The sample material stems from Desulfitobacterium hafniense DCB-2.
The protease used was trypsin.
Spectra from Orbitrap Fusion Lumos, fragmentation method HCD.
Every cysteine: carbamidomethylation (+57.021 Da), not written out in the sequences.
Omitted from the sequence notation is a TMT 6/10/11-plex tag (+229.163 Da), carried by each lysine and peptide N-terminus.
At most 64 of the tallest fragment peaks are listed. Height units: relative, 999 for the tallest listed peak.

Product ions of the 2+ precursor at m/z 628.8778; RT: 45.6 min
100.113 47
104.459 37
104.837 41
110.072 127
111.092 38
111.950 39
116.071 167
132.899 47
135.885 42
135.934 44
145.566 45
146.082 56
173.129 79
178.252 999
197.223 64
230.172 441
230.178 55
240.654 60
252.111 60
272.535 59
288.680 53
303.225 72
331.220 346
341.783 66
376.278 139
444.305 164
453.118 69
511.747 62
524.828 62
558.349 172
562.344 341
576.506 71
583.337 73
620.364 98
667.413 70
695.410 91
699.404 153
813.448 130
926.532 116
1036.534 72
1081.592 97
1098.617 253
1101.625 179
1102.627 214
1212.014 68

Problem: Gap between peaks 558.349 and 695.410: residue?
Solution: Gap: 137.061 | Match: histidine (H) | Residue mass: 137.059

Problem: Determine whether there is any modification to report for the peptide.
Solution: No, nothing to report.

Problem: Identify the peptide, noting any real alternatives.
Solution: TINHGEK
Posterior probability: 99%
Other candidates: nothing close

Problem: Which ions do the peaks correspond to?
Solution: 110.072 is Imm-H | 230.172 is tag ion | 303.225 is a1 | 331.220 is b1 | 376.278 is y1 | 444.305 is b2 | 558.349 is b3 | 562.344 is y3 | 620.364 is precursor-NH3++ | 667.413 is a4 | 695.410 is b4 | 699.404 is y4 | 813.448 is y5 | 926.532 is y6

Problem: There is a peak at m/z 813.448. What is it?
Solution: m/z 813.448 = y5; the last 5 residues (NHGEK), charge 1+.

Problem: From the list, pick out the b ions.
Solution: b1, b2, b3 and b4.